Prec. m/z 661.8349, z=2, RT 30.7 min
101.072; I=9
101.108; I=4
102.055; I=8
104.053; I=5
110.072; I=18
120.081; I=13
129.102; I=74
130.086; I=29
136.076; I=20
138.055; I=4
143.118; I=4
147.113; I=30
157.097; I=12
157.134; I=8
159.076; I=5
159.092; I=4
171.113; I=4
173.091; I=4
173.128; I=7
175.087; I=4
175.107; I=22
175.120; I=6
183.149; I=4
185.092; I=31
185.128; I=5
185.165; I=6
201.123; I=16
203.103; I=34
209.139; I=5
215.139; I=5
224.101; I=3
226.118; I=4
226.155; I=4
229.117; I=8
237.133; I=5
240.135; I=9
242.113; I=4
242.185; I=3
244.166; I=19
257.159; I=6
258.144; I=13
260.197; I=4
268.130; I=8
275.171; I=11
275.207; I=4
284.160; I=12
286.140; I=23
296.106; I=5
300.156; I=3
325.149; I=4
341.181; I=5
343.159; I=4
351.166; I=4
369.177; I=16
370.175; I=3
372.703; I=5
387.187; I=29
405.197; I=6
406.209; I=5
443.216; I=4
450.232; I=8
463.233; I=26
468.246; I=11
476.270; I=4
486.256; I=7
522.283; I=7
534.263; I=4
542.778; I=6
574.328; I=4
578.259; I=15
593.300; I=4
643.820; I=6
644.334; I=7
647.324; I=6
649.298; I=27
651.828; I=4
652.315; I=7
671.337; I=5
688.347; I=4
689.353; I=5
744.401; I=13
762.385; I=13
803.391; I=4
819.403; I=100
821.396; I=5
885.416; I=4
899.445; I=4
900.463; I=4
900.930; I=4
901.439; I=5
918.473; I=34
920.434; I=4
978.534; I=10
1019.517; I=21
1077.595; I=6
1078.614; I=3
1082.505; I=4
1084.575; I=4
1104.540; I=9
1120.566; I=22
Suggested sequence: TTTTVGLADGMQK
Confidence in the match: 99%
Formula: C54H95N15O21S | Monoisotopic mass: 1321.6548 Da | Bonds covered: 11 of 12
Interpreted peaks: 147.113 y1 +K, 275.171 y2 +Q, 406.209 y3 +M, 463.233 y4 +G, 578.259 y5 +D, 649.298 y6 +A, 325.149 y6++, 762.385 y7 +L, 819.403 y8 +G, 918.473 y9 +V, 1019.517 y10 +T, 1120.566 y11 +T, 203.103 b2 +TT, 405.197 b4 +TT, 129.102 y1-H2O, 130.086 y1-NH3, 257.159 y2-H2O, 258.144 y2-NH3, 900.463 y9-H2O, 901.439 y9-NH3, 185.092 b2-H2O, 286.140 b3-H2O, 387.187 b4-H2O, 486.256 b5-H2O, 899.445 b10-H2O, 175.107 a2, 143.118 internal GL-CO, 157.097 internal VG, 157.134 internal LA-CO, 171.113 internal GL, 173.128 internal TV-CO, 185.128 internal LA, 201.123 internal TV, 300.156 internal LAD, 101.072 immonium Q, 101.108 immonium K, 104.053 immonium M

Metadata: Enzymatic digestion was performed using trypsin.